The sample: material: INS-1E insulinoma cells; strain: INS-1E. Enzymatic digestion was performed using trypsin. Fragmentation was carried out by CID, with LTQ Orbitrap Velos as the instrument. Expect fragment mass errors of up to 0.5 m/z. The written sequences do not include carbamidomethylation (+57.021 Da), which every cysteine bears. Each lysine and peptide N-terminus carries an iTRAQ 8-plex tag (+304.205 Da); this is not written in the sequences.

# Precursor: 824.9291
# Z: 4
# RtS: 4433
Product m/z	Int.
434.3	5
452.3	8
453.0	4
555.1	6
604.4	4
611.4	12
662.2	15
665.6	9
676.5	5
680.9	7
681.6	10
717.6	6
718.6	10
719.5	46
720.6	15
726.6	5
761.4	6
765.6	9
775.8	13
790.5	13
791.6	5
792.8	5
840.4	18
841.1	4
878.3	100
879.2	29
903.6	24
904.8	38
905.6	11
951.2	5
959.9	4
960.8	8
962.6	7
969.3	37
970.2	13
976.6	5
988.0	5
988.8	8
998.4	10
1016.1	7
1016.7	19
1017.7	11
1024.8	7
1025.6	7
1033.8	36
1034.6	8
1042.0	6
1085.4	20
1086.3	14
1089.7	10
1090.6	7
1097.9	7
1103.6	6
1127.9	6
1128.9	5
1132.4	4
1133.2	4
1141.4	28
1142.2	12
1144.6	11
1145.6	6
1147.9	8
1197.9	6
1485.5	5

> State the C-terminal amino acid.
Arginine (R).

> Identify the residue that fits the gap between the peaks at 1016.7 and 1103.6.
The two peaks differ by 86.9; this matches serine (S), residue mass 87.0.

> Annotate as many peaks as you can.
ion	m/z
y7++	611.4
y8++ +T	662.2
y9++ +L	718.6
y10++ +N	775.8
y11++ +E	840.4
y12++ +E	904.8
y13++ +E	969.3
y14++ +E	1033.8
y15++ +Q	1097.9
y16++ +S	1141.4
y17++ +L	1197.9
b1 +E	434.3
b3 +LE	676.5
b4 +N	790.5
b5 +L	903.6
b6 +L	1016.7
b7 +S	1103.6
b14++	988.0
y5-NH3	962.6
b4 isotope	791.6
b6 isotope	1017.7

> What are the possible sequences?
{"ELENLLSQEEEENLTLEEENKR": "99%"}

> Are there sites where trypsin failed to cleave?
It contains 1, located after K21.